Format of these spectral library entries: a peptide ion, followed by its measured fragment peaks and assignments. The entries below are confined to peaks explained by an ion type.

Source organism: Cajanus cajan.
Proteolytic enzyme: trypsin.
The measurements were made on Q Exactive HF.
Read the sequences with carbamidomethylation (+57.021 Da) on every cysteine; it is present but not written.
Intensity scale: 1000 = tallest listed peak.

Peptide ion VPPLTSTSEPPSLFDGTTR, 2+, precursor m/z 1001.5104
169.133[177] (a2+)
175.119[63] (y1+)
183.150[37] (internal PL-CO)
195.113[19] (internal PP)
197.128[156] (b2+)
211.145[36] (internal PL)
294.181[96] (b3+)
308.197[113] (internal PPL)
312.191[26] (internal PLT)
407.265[57] (b4+)
409.244[95] (internal PPLT)
434.235[441] (y4+)
496.276[27] (internal PPLTS)
508.313[28] (b5+)
549.260[28] (y5+)
657.325[25] (internal PPSLFD)
696.329[31] (y6+)
894.454[68] (b9-H2O+)
896.443[24] (y8+)
912.466[66] (b9+)
942.970[76] (y18-H2O++)
951.975[878] (y18++)
993.501[65] (y9+)
1072.542[81] (y10-H2O+)
1073.532[22] (y10-NH3+)
1090.552[1000] (y10+)
1219.598[152] (y11+)
1306.624[204] (y12+)
1407.672[194] (y13+)
1494.699[230] (y14+)
1595.756[253] (y15+)
1708.840[33] (y16+)
1787.885[35] (y17-H2O+)
1805.889[573] (y17+)
Assignment confidence: very strong

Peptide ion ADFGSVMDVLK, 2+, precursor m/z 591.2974
130.087[148] (y1-NH3+)
147.113[245] (y1+)
159.077[168] (a2+)
187.072[245] (b2+)
226.119[72] (internal GSV-H2O)
244.129[63] (internal GSV)
260.197[308] (y2+)
274.119[56] (internal FGS-H2O)
292.129[72] (internal FGS)
346.143[378] (internal VMD)
359.266[259] (y3+)
415.726[44] (y8-H2O++)
433.176[165] (internal SVMD)
474.292[228] (y4+)
605.333[451] (y5+)
704.401[307] (y6+)
791.432[464] (y7+)
830.444[58] (y8-H2O+)
848.454[1000] (y8+)
995.527[181] (y9+)
Assignment confidence: very strong

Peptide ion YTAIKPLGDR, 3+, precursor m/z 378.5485
136.076[668] (immonium Y)
145.097[73] (internal TA-CO)
155.081[11] (internal TA-H2O)
158.092[24] (y1-NH3+)
173.092[73] (internal TA)
175.119[203] (y1+)
183.149[56] (internal PL-CO)
211.144[22] (internal PL)
226.155[19] (internal KP)
237.123[105] (a2+)
242.186[47] (internal IK)
247.107[39] (b2-H2O+)
265.118[26] (b2+)
268.165[15] (internal PLG)
273.120[12] (y2-NH3+)
279.156[44] (y5++)
318.144[19] (b3-H2O+)
330.140[25] (y3-NH3+)
334.689[27] (y6-NH3++)
343.203[66] (y6++)
347.167[91] (y3+)
383.192[31] (internal PLGD)
435.264[13] (y8++)
443.224[16] (y4-NH3+)
460.251[92] (y4+)
485.787[19] (y9++)
539.292[37] (y5-H2O+)
540.276[55] (y5-NH3+)
557.304[1000] (y5+)
667.387[19] (y6-H2O+)
668.375[15] (y6-NH3+)
685.399[207] (y6+)
798.482[63] (y7+)
Assignment confidence: very strong

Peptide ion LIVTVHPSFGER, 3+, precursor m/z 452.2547
173.129[61] (internal VT-CO)
175.119[85] (y1+)
183.113[40] (internal VT-H2O)
185.165[28] (internal IV-CO)
199.180[297] (a2+)
201.123[59] (internal VT)
209.140[49] (internal VH-CO)
213.160[18] (internal IV)
227.176[52] (b2+)
235.119[65] (internal HP)
237.135[48] (internal VH)
320.172[18] (internal TVH-H2O)
338.182[64] (internal TVH)
346.672[39] (y6++)
361.183[19] (y3+)
406.196[84] (y7-H2O++)
415.201[91] (y7++)
437.251[35] (internal VTVH)
491.225[16] (y4-NH3+)
508.253[37] (y4+)
515.260[25] (y9++)
518.225[16] (internal PSFGE)
555.788[14] (y10-H2O++)
564.793[40] (y10++)
595.283[86] (y5+)
674.325[56] (y6-H2O+)
675.308[40] (y6-NH3+)
692.336[1000] (y6+)
811.385[16] (y7-H2O+)
829.395[167] (y7+)
928.466[57] (y8+)
1029.511[43] (y9+)
Assignment confidence: very strong